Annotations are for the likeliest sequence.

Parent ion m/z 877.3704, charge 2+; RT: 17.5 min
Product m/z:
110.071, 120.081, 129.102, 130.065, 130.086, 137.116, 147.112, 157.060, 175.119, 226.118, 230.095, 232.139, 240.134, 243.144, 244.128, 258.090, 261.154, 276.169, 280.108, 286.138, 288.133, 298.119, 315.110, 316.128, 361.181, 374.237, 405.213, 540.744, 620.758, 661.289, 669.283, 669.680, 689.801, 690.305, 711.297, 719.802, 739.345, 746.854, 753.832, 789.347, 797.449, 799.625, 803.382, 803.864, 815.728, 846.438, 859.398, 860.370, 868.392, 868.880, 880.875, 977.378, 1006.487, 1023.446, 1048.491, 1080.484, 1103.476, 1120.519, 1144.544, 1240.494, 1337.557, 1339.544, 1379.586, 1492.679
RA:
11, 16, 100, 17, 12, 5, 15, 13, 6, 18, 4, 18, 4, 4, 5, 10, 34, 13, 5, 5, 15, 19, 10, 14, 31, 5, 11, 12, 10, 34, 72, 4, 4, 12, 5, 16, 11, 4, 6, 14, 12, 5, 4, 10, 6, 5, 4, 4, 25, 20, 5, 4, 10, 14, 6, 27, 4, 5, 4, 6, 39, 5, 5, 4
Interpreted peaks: {"y12++": 669.283, "y12": 1337.557, "y6": 661.289, "y3": 361.181, "y10": 1080.484, "b2-H2O": 298.119, "y2": 232.139, "y13++": 719.802, "a2": 288.133, "y7": 789.347, "y9": 1023.446, "b2": 316.128, "y10++": 540.744, "H immonium": 110.071, "y11++": 620.758, "PC(+57.02) internal": 258.090, "PC(+57.02)G internal": 315.110, "y1": 175.119, "y11": 1240.494, "y13-NH3++": 711.297, "PC(+57.02)-CO internal": 230.095}
Proposed peptide: EWTPC(+57.02)GPHQGQDEGR (99%)
Modifications: carbamidomethylation on C5; Precursor mass error: -0.7 ppm; Matched intensity: 45%; Source protein: Sterile alpha motif domain-containing protein 1 (SAMD1, Q6SPF0); Residues the ladder does not order: E1-W2, P7-H8, G10-D12

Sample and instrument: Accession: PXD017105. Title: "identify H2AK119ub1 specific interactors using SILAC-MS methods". The sample analysed here came from Homo sapiens. SILAC-labelled 293T nuclear extract; pull-down with biotinylated H2A or H2AK119ub1 mononucleosomes on streptavidin beads; light and heavy eluates combined, in-gel digested; nano-LC-MS/MS on Easy nLC 1000 with Q Exactive. The protease used was trypsin. Acquisition details: instrument Q Exactive, fragmentation HCD.